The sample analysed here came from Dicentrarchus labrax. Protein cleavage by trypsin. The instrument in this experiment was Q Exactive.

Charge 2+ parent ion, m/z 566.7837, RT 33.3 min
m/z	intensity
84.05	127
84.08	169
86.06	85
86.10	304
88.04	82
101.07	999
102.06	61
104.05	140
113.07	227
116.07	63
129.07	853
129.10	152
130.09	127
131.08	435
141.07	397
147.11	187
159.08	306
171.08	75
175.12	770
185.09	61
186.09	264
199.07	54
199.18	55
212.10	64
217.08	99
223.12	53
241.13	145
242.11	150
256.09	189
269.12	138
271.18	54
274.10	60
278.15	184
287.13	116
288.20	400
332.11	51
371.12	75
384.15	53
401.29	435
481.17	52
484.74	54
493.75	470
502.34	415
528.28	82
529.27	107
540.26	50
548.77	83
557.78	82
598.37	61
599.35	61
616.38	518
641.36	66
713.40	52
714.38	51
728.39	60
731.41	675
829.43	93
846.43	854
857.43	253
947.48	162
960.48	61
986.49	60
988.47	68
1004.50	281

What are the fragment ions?
y1 = 175.12, y2 = 288.20, y3 = 401.29, y4 = 502.34, y5 = 616.38, y6 = 731.41, y7 = 846.43, y8 = 947.48, y9 = 1004.50, b2 = 129.07, b3 = 186.09, b4 = 287.13, y2-NH3 = 271.18, y5-H2O = 598.37, y5-NH3 = 599.35, y6-H2O = 713.40, y6-NH3 = 714.38, y9-H2O = 986.49, y9-H2O^2+ = 493.75, y10-H2O^2+ = 529.27, b4-H2O = 269.12, b5-H2O = 384.15, a2 = 101.07, parent-H2O^2+ = 557.78, GT-CO internal = 131.08, GT-H2O internal = 141.07, GT internal = 159.08, TD-H2O internal = 199.07, TD internal = 217.08, GTD-H2O internal = 256.09, GTD internal = 274.10, TDD internal = 332.11, Imm-L/I = 86.10, Imm-D = 88.04

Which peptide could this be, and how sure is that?
GAGTDDNTLIR
Assignment confidence: confident, 99%

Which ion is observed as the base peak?
m/z 101.07 is labelled a2, which refers to the first 2 residues (GA), charge 1+, minus CO.

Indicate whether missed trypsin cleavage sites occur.
It has none.